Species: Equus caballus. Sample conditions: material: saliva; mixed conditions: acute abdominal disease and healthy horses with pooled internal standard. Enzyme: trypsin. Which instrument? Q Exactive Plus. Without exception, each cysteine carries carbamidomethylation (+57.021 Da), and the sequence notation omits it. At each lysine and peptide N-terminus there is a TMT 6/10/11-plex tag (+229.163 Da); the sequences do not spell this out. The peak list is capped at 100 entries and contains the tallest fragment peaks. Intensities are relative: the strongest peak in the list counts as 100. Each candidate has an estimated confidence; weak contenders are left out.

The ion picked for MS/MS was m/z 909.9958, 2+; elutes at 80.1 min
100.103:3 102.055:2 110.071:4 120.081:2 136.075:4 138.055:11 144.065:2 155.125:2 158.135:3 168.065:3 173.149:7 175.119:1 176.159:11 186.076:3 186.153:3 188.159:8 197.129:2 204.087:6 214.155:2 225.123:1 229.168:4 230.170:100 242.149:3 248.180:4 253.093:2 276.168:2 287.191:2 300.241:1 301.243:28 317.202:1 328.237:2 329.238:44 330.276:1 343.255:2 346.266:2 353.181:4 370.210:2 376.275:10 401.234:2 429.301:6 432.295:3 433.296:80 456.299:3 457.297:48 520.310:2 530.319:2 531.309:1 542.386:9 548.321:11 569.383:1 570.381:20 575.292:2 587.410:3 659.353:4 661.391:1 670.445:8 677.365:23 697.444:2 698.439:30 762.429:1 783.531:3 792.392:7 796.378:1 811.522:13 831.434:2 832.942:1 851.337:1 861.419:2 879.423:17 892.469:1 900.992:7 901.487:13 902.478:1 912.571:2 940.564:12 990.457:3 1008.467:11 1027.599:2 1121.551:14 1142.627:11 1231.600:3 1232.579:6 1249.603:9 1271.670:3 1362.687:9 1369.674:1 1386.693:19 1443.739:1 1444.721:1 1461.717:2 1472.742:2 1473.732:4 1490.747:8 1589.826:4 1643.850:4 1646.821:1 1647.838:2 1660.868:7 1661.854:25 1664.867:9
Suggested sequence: VQLQLESDEDGK 99%
Modifications: only the fixed ones
Calculated mass: 1817.9777 Da
Precursor error: -0.3 ppm
Cleavages seen: 11 of 11
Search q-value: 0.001
Neutral mass: 1817.977 Da
Order taken from the database: none
Fragment annotation:
376.275	y1
433.296	y2
548.321	y3
677.365	y4
792.392	y5
879.423	y6
1008.467	y7
1121.551	y8
1249.603	y9
1362.687	y10
1490.747	y11
329.238	b1
457.297	b2
570.381	b3
698.439	b4
811.522	b5
940.564	b6
1027.599	b7
1142.627	b8
1271.670	b9
1386.693	b10
659.353	y4-H2O
861.419	y6-H2O
990.457	y7-H2O
1231.600	y9-H2O
1232.579	y9-NH3
1472.742	y11-H2O
1473.732	y11-NH3
1369.674	b10-NH3
301.243	a1
429.301	a2
542.386	a3
670.445	a4
783.531	a5
912.571	a6
900.992	prec-H2O(2+)
901.487	prec-NH3(2+)
214.155	QL-CO internal
242.149	QL internal
370.210	QLQ internal
102.055	imm(E)
230.170	intact tag